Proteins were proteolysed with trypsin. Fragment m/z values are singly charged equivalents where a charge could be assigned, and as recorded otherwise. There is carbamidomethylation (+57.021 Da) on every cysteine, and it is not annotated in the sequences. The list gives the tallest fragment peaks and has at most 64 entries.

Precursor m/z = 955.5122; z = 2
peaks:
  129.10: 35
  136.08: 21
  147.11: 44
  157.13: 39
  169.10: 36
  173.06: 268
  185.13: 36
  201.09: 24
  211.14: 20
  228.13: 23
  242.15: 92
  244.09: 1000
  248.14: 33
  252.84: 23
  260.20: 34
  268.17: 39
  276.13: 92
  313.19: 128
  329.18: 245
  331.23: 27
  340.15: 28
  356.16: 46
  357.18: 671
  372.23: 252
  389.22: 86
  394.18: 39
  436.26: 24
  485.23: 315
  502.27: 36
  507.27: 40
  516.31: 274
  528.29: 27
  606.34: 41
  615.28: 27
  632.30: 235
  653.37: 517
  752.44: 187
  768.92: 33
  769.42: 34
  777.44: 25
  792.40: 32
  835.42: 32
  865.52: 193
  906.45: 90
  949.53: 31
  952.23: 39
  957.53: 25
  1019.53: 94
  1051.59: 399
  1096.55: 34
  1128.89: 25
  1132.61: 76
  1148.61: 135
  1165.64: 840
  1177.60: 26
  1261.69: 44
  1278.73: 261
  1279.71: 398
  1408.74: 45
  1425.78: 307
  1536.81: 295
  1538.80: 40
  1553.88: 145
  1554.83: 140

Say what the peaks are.
y1-H2O+ 129.10
y1+ 147.11
int. AI-CO 157.13
b1+ 173.06
int. AI 185.13
int. LN 228.13
int. IQ 242.15
b2+ 244.09
int. QF-CO 248.14
y2+ 260.20
int. QF 276.13
int. AIQ 313.19
a3+ 329.18
y3+ 331.23
b3+ 357.18
int. IQF 389.22
int. HGQA 394.18
b4+ 485.23
y5+ 516.31
b5-NH3+ 615.28
b5+ 632.30
y6+ 653.37
y7+ 752.44
y8+ 865.52
y10+ 1051.59
y11-NH3+ 1148.61
y11+ 1165.64
y12-NH3+ 1261.69
y12+ 1278.73
y13-NH3+ 1408.74
y13+ 1425.78
y14-NH3+ 1536.81

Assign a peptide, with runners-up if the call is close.
1. (carb)-EAIQFLNGEIVHGQAIK [0.90]

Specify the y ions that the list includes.
y1, y2, y3, y5, y6, y7, y8, y10, y11, y12 and y13.

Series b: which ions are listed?
b1, b2, b3, b4 and b5.

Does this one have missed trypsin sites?
Missed cleavages: none.